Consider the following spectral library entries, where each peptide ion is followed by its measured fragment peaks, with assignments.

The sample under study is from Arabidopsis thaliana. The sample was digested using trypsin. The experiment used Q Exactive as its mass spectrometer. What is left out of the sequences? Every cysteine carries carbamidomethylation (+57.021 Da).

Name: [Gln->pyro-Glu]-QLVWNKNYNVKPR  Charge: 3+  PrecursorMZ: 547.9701
```text
- 400.264=35 [y3]
- 440.243=35
- 473.264=28
- 499.330=40 [y4]
- 509.795=50 [y8^2+]
- 558.307=39 [y9-17^2+]
- 566.813=87 [y9^2+]
- 613.376=29 [y5]
- 651.342=66 [y10-17^2+]
- 659.860=100 [y10^2+]
- 776.445=40 [y6]
- 866.447=18 [b7]
- 890.494=64 [y7]
```
Match confidence: 99%